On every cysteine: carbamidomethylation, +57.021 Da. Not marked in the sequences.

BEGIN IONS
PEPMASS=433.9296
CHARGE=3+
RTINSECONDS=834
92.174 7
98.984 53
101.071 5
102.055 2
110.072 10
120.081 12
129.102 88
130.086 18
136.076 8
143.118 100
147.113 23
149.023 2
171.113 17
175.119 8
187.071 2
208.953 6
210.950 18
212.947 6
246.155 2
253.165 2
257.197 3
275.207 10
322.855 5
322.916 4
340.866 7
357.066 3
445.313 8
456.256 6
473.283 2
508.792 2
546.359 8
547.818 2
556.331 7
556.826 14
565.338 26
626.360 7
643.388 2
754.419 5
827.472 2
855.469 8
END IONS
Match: GLLRGEQTGLKK (99%)
Modified residues: none
Mass error: -0.0 ppm
Share of listed intensity explained: 70%
Bonds covered: 7 of 11
Residues the ladder does not order: G1-L2, R4-E6, G9-L10
Peak assignments: immonium Q 101.071, immonium E 102.055, y(1)-H2O 129.102, y(1)-NH3 130.086, a(2) 143.118, y(1) 147.113, b(2) 171.113, int(GE) 187.071, y(2)-H2O 257.197, y(2) 275.207, y(4) 445.313, int(LRGE) 456.256, y(9)^2+ 508.792, y(5) 546.359, y(10)-H2O^2+ 556.331, y(10)-NH3^2+ 556.826, y(10)^2+ 565.338, b(6) 626.360, b(7) 754.419, a(8) 827.472, b(8) 855.469

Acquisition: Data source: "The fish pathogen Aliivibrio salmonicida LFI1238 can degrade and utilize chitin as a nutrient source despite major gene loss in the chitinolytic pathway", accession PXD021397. Sample organism: Aliivibrio salmonicida LFI1238. Recorded for this sample: strain: LFI1238; medium: minimal medium with 1% beta-chitin as sole carbon source; time: mid-exponential phase. The peptides come from proteins digested with trypsin. Instrument: Q Exactive; fragmentation: HCD.